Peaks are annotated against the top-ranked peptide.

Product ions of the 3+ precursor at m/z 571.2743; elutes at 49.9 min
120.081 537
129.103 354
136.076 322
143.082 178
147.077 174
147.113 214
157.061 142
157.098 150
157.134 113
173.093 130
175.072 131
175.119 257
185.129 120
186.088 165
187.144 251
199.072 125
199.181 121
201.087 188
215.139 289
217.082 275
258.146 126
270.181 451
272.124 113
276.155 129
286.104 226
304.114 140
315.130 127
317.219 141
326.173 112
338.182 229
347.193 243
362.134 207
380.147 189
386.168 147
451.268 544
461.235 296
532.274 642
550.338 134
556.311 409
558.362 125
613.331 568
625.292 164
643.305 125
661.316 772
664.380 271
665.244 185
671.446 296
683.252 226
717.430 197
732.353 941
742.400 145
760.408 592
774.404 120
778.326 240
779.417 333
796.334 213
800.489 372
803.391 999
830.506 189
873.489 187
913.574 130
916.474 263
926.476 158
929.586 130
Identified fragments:
- 147.11: y1 +K
- 276.16: y2 +E
- 347.19: y3 +A
- 461.24: y4 +N
- 532.27: y5 +A
- 661.32: y6 +E
- 732.35: y7 +A
- 803.39: y8 +A
- 916.47: y9 +L
- 175.07: b2 +SS
- 304.11: b3 +E
- 683.25: b6 +YDT
- 796.33: b7 +L
- 129.10: y1-H2O
- 258.15: y2-H2O
- 643.31: y6-H2O
- 157.06: b2-H2O
- 286.10: b3-H2O
- 665.24: b6-H2O
- 778.33: b7-H2O
- 147.08: a2
- 143.08: int. AA
- 157.13: int. LA-CO
- 173.09: int. AE-CO
- 185.13: int. LA
- 186.09: int. AN
- 187.14: int. TL-CO
- 199.07: int. SE-H2O
- 201.09: int. AE
- 215.14: int. TL
- 217.08: int. SE
- 272.12: int. AAE
- 315.13: int. EAN
- 362.13: int. SEY-H2O
- 380.15: int. SEY
- 386.17: int. AEAN
- 136.08: imm(Y)
Candidates, best first: {"SSEYDTLLAAEANAEK": "almost certain"}
Mods: none
Molecular formula: C72H114N18O30
Precursor mass error: +3.6 ppm
Matched intensity: 58%
Bond coverage: 12 of 15
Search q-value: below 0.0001
Observed mass: 1710.801 Da
Order not shown by the fragments: Y4-T6

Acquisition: The digestion used trypsin. Fragmentation = HCD.